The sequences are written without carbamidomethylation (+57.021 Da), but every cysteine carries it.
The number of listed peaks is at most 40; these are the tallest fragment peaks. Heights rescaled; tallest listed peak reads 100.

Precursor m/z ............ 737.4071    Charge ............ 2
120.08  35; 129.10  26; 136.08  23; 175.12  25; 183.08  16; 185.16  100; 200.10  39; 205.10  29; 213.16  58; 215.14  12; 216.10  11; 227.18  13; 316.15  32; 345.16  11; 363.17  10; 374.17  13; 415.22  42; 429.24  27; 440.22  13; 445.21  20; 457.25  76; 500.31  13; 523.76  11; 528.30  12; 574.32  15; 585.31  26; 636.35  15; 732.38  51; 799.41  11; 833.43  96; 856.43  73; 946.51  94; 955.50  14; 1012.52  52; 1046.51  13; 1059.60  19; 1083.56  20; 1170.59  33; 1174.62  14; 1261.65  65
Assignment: LVSDILTFQPQGR
Certainty: near certain
Mods: none | Elemental formula: C66H108N18O20 | Theoretical neutral mass: 1472.7987 Da | Bonds covered: 9 of 12 | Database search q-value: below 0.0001 | Protein match: VWFA domain-containing protein (MXAN_5665, Q1D0M0) | Position in protein: 145-157 | Protein's organism: Myxococcus xanthus | Measured neutral mass: 1472.800 Da
Assignments: 185.16 = a2, 833.43 = y7, 946.51 = y8, 457.25 = y4, 1261.65 = y11, 213.16 = b2, 732.38 = y6, 415.22 = b4, 120.08 = immonium F, 316.15 = int(SDI), 429.24 = int(SDIL), 585.31 = y5, 175.12 = y1, 1059.60 = y9, 1174.62 = y10, 500.31 = a5, 440.22 = y4-NH3, 227.18 = int(IL), 215.14 = int(LT), 528.30 = b5
Looks chimeric with: FGVSAGVGYSFGAVR (2+, m/z 737.38): 205.10 = b2, 636.35 = y6, 799.41 = y7, 856.43 = y8, 955.50 = y9, 1012.52 = y10, 1083.56 = y11, 1170.59 = y12

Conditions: The specimen is from Myxococcus xanthus DK 1622. The sample: strain: DK1622 derivative. The peptides result from digestion with trypsin. Tandem mass spectra were obtained on Q Exactive.